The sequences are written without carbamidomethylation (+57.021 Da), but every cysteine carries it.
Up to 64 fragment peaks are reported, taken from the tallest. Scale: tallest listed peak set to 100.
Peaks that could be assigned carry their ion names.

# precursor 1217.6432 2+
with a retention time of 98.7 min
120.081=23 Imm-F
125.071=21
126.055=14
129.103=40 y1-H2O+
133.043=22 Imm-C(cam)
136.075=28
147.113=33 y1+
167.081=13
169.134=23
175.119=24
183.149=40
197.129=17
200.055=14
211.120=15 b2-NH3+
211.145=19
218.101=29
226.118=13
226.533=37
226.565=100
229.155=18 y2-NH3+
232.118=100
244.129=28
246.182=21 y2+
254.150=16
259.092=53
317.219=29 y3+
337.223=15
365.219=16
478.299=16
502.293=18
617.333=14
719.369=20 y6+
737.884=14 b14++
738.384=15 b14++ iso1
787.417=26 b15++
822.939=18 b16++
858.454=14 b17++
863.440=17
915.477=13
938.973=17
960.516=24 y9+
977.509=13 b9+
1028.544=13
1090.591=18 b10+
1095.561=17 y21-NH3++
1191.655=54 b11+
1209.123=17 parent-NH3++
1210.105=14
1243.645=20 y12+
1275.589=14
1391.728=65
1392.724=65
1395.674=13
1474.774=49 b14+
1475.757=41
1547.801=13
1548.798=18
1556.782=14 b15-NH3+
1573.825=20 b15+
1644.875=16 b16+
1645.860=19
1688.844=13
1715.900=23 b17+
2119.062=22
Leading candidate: ARPFLFSTGLTPADVAACLEAVK - 0.90
Chemical formula: C110H176N28O32S
Theoretical neutral mass: 2433.2726 Da
Mass error: -0.3 ppm
Share of listed intensity explained: 37%
Source protein: 8-amino-7-ketopelargonate synthase (Ferpe_1636, H9UDV1)

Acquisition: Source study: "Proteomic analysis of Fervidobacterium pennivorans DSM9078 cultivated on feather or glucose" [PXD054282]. This one is from Fervidobacterium pennivorans DSM 9078. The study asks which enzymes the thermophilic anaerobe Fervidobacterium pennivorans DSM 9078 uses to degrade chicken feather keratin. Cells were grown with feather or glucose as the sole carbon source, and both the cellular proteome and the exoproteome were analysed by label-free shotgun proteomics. Sample details: strain: DSM 9078; genome: CP003260. Cleaved with trypsin. Instrument for these spectra: Orbitrap Exploris 480.